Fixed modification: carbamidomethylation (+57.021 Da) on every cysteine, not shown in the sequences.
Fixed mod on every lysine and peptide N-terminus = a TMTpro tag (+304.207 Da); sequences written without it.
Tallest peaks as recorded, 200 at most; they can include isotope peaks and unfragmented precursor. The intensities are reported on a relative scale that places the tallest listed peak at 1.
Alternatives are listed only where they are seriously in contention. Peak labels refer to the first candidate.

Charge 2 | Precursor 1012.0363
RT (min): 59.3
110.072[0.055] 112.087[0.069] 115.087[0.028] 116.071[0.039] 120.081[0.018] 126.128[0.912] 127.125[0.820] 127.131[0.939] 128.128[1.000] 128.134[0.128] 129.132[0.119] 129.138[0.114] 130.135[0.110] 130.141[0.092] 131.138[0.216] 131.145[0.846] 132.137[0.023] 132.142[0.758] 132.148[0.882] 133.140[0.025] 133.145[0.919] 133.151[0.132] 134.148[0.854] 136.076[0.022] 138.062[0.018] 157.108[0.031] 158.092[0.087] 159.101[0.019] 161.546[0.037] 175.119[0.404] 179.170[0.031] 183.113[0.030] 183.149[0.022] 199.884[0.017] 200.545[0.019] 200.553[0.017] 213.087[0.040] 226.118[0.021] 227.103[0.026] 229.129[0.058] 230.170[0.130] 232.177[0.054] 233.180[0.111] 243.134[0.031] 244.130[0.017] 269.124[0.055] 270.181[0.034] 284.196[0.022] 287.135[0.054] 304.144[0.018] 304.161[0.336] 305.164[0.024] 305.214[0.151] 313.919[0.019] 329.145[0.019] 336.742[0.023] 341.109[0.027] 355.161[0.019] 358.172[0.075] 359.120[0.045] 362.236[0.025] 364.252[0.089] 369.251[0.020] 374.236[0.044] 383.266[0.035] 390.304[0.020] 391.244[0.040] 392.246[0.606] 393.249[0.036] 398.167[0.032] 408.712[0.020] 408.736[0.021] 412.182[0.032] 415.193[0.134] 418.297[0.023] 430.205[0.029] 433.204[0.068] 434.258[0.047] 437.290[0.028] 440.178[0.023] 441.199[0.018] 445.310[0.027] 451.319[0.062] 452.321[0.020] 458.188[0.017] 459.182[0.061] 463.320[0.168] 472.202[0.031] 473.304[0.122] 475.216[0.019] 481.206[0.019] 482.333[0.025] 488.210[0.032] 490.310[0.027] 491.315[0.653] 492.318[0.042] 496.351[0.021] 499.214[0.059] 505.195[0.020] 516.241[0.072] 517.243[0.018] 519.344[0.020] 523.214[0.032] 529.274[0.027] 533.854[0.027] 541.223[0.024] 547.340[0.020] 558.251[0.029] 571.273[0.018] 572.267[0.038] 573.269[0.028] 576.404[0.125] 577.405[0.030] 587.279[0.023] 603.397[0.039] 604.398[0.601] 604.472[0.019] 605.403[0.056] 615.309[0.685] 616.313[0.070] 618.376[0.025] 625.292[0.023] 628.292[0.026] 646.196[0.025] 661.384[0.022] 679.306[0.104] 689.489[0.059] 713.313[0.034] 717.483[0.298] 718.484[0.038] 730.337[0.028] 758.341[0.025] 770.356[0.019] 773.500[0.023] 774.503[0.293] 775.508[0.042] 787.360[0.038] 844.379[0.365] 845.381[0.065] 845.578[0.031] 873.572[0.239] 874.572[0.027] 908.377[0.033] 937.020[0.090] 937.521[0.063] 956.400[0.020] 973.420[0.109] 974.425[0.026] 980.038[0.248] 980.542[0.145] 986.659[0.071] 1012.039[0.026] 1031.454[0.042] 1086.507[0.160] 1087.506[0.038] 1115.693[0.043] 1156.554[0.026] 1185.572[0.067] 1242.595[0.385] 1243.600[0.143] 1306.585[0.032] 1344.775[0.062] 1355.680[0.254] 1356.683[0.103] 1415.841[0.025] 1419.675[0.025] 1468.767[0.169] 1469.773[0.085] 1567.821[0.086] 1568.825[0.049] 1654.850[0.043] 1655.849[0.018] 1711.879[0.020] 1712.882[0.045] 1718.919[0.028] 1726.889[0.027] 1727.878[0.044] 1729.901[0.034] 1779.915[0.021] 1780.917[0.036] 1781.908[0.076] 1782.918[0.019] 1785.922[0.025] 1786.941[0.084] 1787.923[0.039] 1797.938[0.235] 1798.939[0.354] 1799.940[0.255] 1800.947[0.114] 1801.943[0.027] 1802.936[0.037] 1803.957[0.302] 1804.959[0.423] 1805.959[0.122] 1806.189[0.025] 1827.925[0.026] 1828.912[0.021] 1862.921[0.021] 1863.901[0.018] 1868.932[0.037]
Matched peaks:
- 175.119: y(1) +R
- 304.161: y(2) +E
- 433.204: y(3) +E
- 679.306: y(5) +VM[Oxidation]
- 908.377: y(8) +GGD
- 625.292: y(11)^2 +VIE
- 1306.585: y(12) +G
- 1419.675: y(13) +I
- 392.246: b(1) +S
- 491.315: b(2) +V
- 604.398: b(3) +I
- 717.483: b(4) +I
- 774.503: b(5) +G
- 873.572: b(6) +V
- 986.659: b(7) +I
- 1115.693: b(8) +E
- 1344.775: b(11) +GGD
- 157.108: y(1)-H2O
- 158.092: y(1)-NH3
- 287.135: y(2)-NH3
- 415.193: y(3)-H2O
- 516.241: y(4)-CH4SO
- 615.309: y(5)-CH4SO
- 730.337: y(6)-CH4SO
- 787.360: y(7)-CH4SO
- 844.379: y(8)-CH4SO
- 973.420: y(9)-CH4SO
- 1086.507: y(10)-CH4SO
- 1185.572: y(11)-CH4SO
- 1242.595: y(12)-CH4SO
- 1355.680: y(13)-CH4SO
- 1468.767: y(14)-CH4SO
- 1567.821: y(15)-CH4SO
- 473.304: b(2)-H2O
- 364.252: a(1)
- 463.320: a(2)
- 576.404: a(3)
- 689.489: a(4)
- 845.578: a(6)
- 980.038: precursor-CH4SO^2
- 1012.039: precursor^2
- 243.134: int(IE)
- 270.181: int(IGV)
- 284.196: int(IIG)
- 329.145: int(GGDV)
- 359.120: int(EGGD)
- 383.266: int(VIIG)
- 505.195: int(VM[Oxidation]EE)
- 112.087: imm. R-NH3
- 305.214: intact tag
- 126.128: reporter
- 127.125: reporter
- 127.131: reporter
- 128.128: reporter
- 128.134: reporter
- 129.132: reporter
- 129.138: reporter
- 130.135: reporter
- 130.141: reporter
- 131.138: reporter
- 131.145: reporter
- 132.137: reporter
- 132.142: reporter
- 132.148: reporter
- 133.140: reporter
- 133.145: reporter
- 133.151: reporter
- 134.148: reporter
- 305.164: y(2)+i
- 393.249: b(1)+i
- 492.318: b(2)+i
- 517.243: y(4)-CH4SO+i
- 577.405: a(3)+i
- 605.403: b(3)+i
- 616.313: y(5)-CH4SO+i
- 718.484: b(4)+i
- 775.508: b(5)+i
- 845.381: y(8)-CH4SO+i
- 874.572: b(6)+i
- 974.425: y(9)-CH4SO+i
- 980.542: precursor-CH4SO^2+i
- 1087.506: y(10)-CH4SO+i
- 1243.600: y(12)-CH4SO+i
- 1356.683: y(13)-CH4SO+i
- 1469.773: y(14)-CH4SO+i
- 1568.825: y(15)-CH4SO+i
Best hit: SVIIGVIEGGDVM[Oxidation]EER
How sure: firm, 99%
Modifications: oxidation on M13
Formula: C80[13C]7H148N20[15N]2O30S
Calculated monoisotopic mass: 2022.0628 Da
Error: -2.3 ppm
Share of listed intensity explained: 77%
Bonds covered: 12 of 15
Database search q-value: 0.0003
Source protein: Queuine tRNA-ribosyltransferase accessory subunit 2 (QTRT2, Q9H974)
Residues: 187-202
Measured neutral mass: 2022.058 Da

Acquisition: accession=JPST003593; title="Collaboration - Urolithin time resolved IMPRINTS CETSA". Sample: Homo sapiens. Conditions of this sample: strain: HEK293; material: cells; fraction: 8. Proteins were proteolysed with trypsin. Note that the data were acquired on Q Exactive with HCD fragmentation.